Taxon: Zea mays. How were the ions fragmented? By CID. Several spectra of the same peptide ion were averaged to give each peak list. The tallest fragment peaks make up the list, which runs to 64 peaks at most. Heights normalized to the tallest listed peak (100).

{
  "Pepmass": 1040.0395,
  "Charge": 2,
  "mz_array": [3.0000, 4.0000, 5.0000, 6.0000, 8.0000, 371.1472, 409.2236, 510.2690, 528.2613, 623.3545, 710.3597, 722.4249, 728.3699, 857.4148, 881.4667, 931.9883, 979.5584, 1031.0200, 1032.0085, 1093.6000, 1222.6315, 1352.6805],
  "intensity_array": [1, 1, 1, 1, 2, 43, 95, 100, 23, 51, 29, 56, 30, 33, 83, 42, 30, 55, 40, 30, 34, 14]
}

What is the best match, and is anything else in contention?
SETPISLEENGTVVLTPHR [confident, 99%]

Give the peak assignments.
- y3, 409.2236
- y4, 510.2690
- y5, 623.3545
- y6, 722.4249
- y9, 979.5584
- y10, 1093.6000
- y11, 1222.6315
- y16^2, 881.4667
- y17^2, 931.9883
- b5, 528.2613
- b7, 728.3699
- b8, 857.4148
- b7-H2O, 710.3597
- p-H2O^2, 1031.0200

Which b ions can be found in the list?
b5, b7 and b8.

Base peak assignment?
m/z 510.2690 represents y4, namely the last 4 residues (TPHR), charge 1+.